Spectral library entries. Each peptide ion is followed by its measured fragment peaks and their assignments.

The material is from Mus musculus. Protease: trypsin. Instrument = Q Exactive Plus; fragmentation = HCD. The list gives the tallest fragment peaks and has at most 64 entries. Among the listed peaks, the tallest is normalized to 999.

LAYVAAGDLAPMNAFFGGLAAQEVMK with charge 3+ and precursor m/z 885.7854
185.13	172	b2
200.10	180	int AQ
229.10	92	int PM
235.14	114	?
244.17	119	?
256.17	72	int LAA
262.12	163	int FGG
267.15	123	?
278.15	240	y2
299.17	62	int VAAG
303.17	93	?
334.18	152	int AYV
343.14	577	int PMN
348.19	487	b3
355.23	60	?
357.18	93	int QEV
377.22	141	y3
400.18	60	?
405.21	150	int AYVA
414.18	394	int APMN
419.27	141	?
428.22	123	int AQEV
447.26	199	b4
473.28	81	?
476.25	115	?
485.22	87	?
499.25	163	?
506.27	213	y4
516.23	95	?
518.30	200	b5
533.26	85	?
544.31	62	?
561.25	102	int PMNAF
589.34	213	b6
598.31	77	?
612.34	65	?
617.29	69	y5-NH3
634.32	176	y5
646.35	58	b7
679.84	111	?
705.36	539	y6
708.32	68	int PMNAFF
761.39	200	b8
770.35	146	?
776.40	683	y7
832.42	97	?
841.39	137	?
846.44	94	?
855.92	81	y16++
856.44	96	?
874.47	229	b9
889.48	151	y8
912.43	153	?
927.50	87	b10-H2O
945.51	402	b10
946.51	577	y9
963.53	66	?
1003.53	999	y10
1150.60	772	y11
1297.66	279	y12
1358.68	206	b14
1368.70	83	y13
1482.75	59	y14
1710.85	155	y16
Confidence in the match: high

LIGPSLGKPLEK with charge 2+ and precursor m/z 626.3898
101.07	357	?
102.06	154	E immonium
105.07	132	?
110.07	490	?
120.08	500	?
127.09	182	?
129.10	902	y1-H2O
130.09	311	y1-NH3
136.08	477	?
147.11	667	y1
155.08	231	?
155.12	184	?
175.12	270	?
185.09	175	?
185.16	124	?
186.12	321	?
187.11	245	?
187.14	557	?
197.13	140	?
199.18	999	a2
200.14	202	?
201.12	263	?
203.12	193	?
214.12	241	?
215.14	280	?
221.13	139	?
225.10	152	?
227.18	328	b2
242.11	169	int GPS
243.13	129	?
258.15	138	y2-H2O
286.14	186	?
294.18	290	?
391.14	126	?
484.79	290	y9++
486.29	195	y4
503.76	171	?
513.31	937	y10++
529.26	135	?
553.31	329	?
556.31	155	?
567.32	125	?
569.84	179	y11++
593.30	232	?
616.31	320	?
621.80	168	?
665.32	132	?
671.41	254	y6
703.38	162	?
711.38	433	?
712.37	194	?
729.39	284	?
730.38	144	?
767.38	335	?
777.41	174	?
784.49	127	y7
833.38	126	?
834.44	142	?
871.53	171	y8
921.47	185	?
968.56	204	?
1018.52	146	?
1025.60	536	y10
1038.51	151	?
Confidence in the match: high

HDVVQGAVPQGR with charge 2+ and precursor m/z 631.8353
101.07	156	Q immonium
102.06	56	?
110.07	999	H immonium
129.10	250	?
130.09	203	?
138.07	55	?
147.11	203	?
171.11	44	int AV
173.13	313	?
175.11	72	?
175.12	170	y1
181.11	82	?
185.09	91	?
201.12	74	?
203.10	89	?
215.10	64	int DV
218.15	120	?
225.10	50	a2
232.14	46	y2
235.08	50	b2-H2O
253.09	916	b2
258.15	58	?
272.17	137	?
285.20	43	?
301.16	46	?
329.18	67	?
334.15	289	b3-H2O
352.16	503	b3
372.20	48	?
414.25	81	?
423.24	78	?
440.23	83	y4-NH3
451.23	289	b4
457.25	472	y4
462.24	62	?
466.71	64	?
485.29	87	?
522.27	125	?
522.76	47	?
556.32	108	y5
579.29	106	b5
581.75	59	?
601.26	44	?
613.38	71	?
614.37	50	?
622.84	82	precursor-H2O++
623.29	87	?
623.82	51	?
627.37	66	?
684.38	440	y7
707.35	117	b7
708.31	47	?
795.43	102	?
806.42	156	b8
812.44	483	y8
845.37	59	?
911.51	484	y9
932.43	100	?
1010.57	416	y10
1043.50	69	?
1048.49	44	?
1060.52	51	?
1061.46	70	?
1125.61	316	y11
Confidence in the match: high

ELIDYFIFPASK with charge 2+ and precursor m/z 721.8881
102.06	67	a1
120.08	259	F immonium
129.07	45	?
129.10	136	y1-H2O
130.09	49	y1-NH3
132.34	46	?
136.08	258	Y immonium
147.11	85	y1
147.92	39	?
157.13	47	?
163.11	41	?
175.12	56	?
183.11	57	?
185.13	74	?
185.17	48	?
197.13	166	?
199.18	61	?
201.12	97	int ID-CO
215.14	738	a2
216.14	51	?
225.12	62	b2-H2O
229.12	205	int ID
234.15	183	y2
242.15	53	?
243.13	580	b2
251.10	41	int DY-CO
256.17	87	?
261.16	85	int FI
279.10	71	int DY
305.18	59	y3
310.21	102	?
316.16	42	?
356.22	52	b3
402.24	999	y4
426.16	93	int DYF
433.11	49	?
453.24	204	b4-H2O
471.25	45	b4
531.29	60	y5-H2O
539.25	78	int IDYF
549.30	424	y5
616.29	89	?
617.30	48	?
662.39	195	y6
809.46	217	y7
942.45	63	?
972.52	114	y8
989.58	56	?
1012.52	59	?
1085.66	78	?
1087.54	254	y9
1200.63	118	y10
Confidence in the match: high

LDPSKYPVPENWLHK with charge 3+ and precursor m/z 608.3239
129.10	814	y1-H2O
130.07	255	?
130.09	183	y1-NH3
133.09	658	?
136.08	341	Y immonium
147.11	341	y1
157.13	119	?
159.09	103	W immonium
169.13	121	?
173.09	103	?
173.13	258	?
175.12	285	?
177.11	265	?
183.11	333	?
185.09	141	?
185.17	98	?
187.11	94	?
197.13	151	?
200.14	101	?
201.12	657	a2
203.10	99	?
207.11	150	?
215.14	116	?
216.14	92	?
217.14	104	?
227.10	125	?
229.12	501	b2
231.10	124	?
235.11	209	?
244.17	224	?
273.16	135	?
275.21	145	?
284.17	196	y2
287.16	194	?
313.19	254	int PSK
314.10	147	?
322.69	610	?
336.69	242	?
371.23	99	?
401.21	129	b7++
415.25	185	?
458.24	197	?
462.24	492	y7++
476.25	368	int PSKY
493.32	94	?
532.28	166	y13+++
573.31	137	int PSKYP
600.41	135	?
672.37	212	int PSKYPV
687.45	172	?
697.38	160	y5
749.39	96	?
755.44	293	?
777.38	118	?
781.39	165	?
797.93	92	y13++
798.42	169	y13++ iso1
800.53	930	?
803.51	537	?
864.43	122	?
868.42	366	?
923.47	999	y7
981.51	121	?
1119.60	390	y9
Confidence in the match: high